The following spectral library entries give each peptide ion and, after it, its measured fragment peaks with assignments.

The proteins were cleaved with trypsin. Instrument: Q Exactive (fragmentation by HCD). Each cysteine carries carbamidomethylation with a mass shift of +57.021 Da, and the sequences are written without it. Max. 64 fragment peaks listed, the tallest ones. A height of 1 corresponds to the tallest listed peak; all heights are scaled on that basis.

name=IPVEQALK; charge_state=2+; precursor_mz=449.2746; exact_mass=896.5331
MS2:
392.732 1.00 [y7²⁺]
86.097 0.58 [imm L/I]
70.066 0.26 [imm P]
784.456 0.21 [y7]
687.404 0.17 [y6]
588.335 0.17 [y5]
169.134 0.14 [int(PV-CO)]
147.113 0.08 [y1]
63.190 0.08
183.149 0.07 [a2]
197.129 0.07 [int(PV)]
129.103 0.06 [y1-H2O]
525.266 0.05 [int(PVEQA)]
211.145 0.05 [b2]
72.082 0.05 [imm V]
638.352 0.05 [b6]
201.123 0.05
130.086 0.04 [y1-NH3]
110.072 0.03
459.292 0.03 [y4]
84.081 0.02 [imm K-NH3]
69.071 0.02
326.171 0.02 [int(PVE)]
454.231 0.02 [int(PVEQ)]
260.197 0.02 [y2]
96.870 0.02
570.324 0.02 [y5-H2O]
120.081 0.02
175.119 0.01
639.348 0.01
96.877 0.01
86.101 0.01
//
Match confidence: 0.99

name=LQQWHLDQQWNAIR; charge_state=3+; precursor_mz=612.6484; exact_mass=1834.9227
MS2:
255.145 1.00
173.129 0.41
758.416 0.35
659.361 0.34 [y5]
201.123 0.30
766.381 0.29
175.119 0.27 [y1]
614.829 0.27
272.172 0.25
809.901 0.25
136.076 0.24
129.102 0.24
558.289 0.24
789.390 0.24
242.150 0.23 [b2]
878.471 0.22
473.283 0.22 [y4]
228.135 0.21
159.092 0.19 [imm W]
853.413 0.18 [y13-NH3²⁺]
319.122 0.18
1115.569 0.17
595.364 0.17
131.118 0.17
640.827 0.17 [y10²⁺]
642.317 0.16
193.097 0.16
544.345 0.16
722.870 0.16
368.229 0.15
679.349 0.15
632.332 0.14
731.406 0.14
341.219 0.14
143.118 0.13
871.495 0.13
787.419 0.13 [y6]
1030.509 0.13 [y8]
1143.596 0.13 [y9]
788.897 0.12 [y12-H2O²⁺]
225.123 0.11 [b2-NH3]
849.451 0.11
514.274 0.10
844.896 0.10
199.180 0.10
445.280 0.10
347.118 0.10
505.253 0.09
915.484 0.09 [y7]
477.244 0.09
1000.541 0.09
594.381 0.09
185.164 0.08
313.224 0.08
734.348 0.08
286.102 0.08
200.140 0.08
288.203 0.08 [y2]
153.092 0.08
898.449 0.08 [y7-NH3]
845.414 0.08
358.162 0.08
270.145 0.08
783.433 0.07
//
Match confidence: 0.99

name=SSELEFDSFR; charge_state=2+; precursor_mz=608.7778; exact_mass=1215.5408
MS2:
86.097 1.00 [imm L/I]
129.102 0.90
800.355 0.59 [y6]
242.186 0.59
120.081 0.56 [imm F]
671.314 0.56 [y5]
946.483 0.51
286.103 0.41 [b3-H2O]
133.086 0.40
913.441 0.39 [y7]
102.055 0.37 [imm E]
89.060 0.33
175.119 0.30 [y1]
304.114 0.27 [b3]
409.219 0.22 [y3]
817.440 0.19
175.072 0.19 [b2]
157.061 0.19 [b2-H2O]
524.248 0.18 [y4]
704.358 0.18
270.181 0.18
143.118 0.15
147.076 0.15 [a2]
84.045 0.15 [imm E-H2O]
177.113 0.15
157.134 0.15
84.081 0.14
898.531 0.13
399.225 0.13
247.111 0.13
219.116 0.13
136.076 0.13
1059.574 0.13
215.139 0.12 [int(EL-CO)]
318.148 0.12
243.133 0.12 [int(EL)]
147.113 0.12
1042.478 0.12 [y8]
221.128 0.11
199.180 0.11
159.092 0.11
129.066 0.11
104.053 0.10
288.202 0.10
514.301 0.10
101.072 0.09
217.082 0.09 [int(SE)]
396.235 0.09
185.128 0.09
199.071 0.09 [int(SE-H2O)]
197.129 0.09
745.353 0.08
110.072 0.08
171.113 0.08
173.129 0.07
967.491 0.07
249.124 0.07
96.872 0.07
969.548 0.07
200.139 0.07
417.197 0.07 [b4]
156.077 0.07
201.123 0.07
991.505 0.06
//
Match confidence: 0.99

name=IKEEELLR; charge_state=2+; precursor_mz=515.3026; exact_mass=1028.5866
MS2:
129.102 1.00
86.097 0.74 [imm L/I]
393.219 0.56
110.072 0.40
788.414 0.38 [y6]
648.373 0.36
458.759 0.32 [y7²⁺]
147.113 0.32
84.082 0.31 [imm K-NH3]
124.076 0.27
771.399 0.26
175.119 0.22 [y1]
235.119 0.19
101.071 0.16
260.197 0.16
141.102 0.16
120.081 0.14
72.082 0.14
382.187 0.13
130.086 0.12
84.045 0.12 [imm E-H2O]
441.745 0.12
242.186 0.10 [b2]
136.076 0.10
844.489 0.10
384.215 0.10
485.284 0.10
659.374 0.09 [y5]
217.134 0.09
649.389 0.08
143.118 0.08
478.284 0.07
245.129 0.07
171.113 0.07
460.289 0.07
785.434 0.07
648.804 0.06
74.061 0.06
450.246 0.06 [y7-NH3²⁺]
674.384 0.06
438.233 0.05
575.316 0.05
240.134 0.05
226.119 0.05
484.286 0.05
324.689 0.05
519.250 0.05
364.174 0.05
258.145 0.05
155.081 0.04
787.471 0.04
96.875 0.04
303.215 0.04
102.056 0.04 [imm E]
138.066 0.04
129.066 0.04
884.481 0.04
492.800 0.04
158.092 0.04 [y1-NH3]
127.087 0.04
255.146 0.04
916.514 0.04 [y7]
356.231 0.04
166.061 0.04
//
Match confidence: 0.95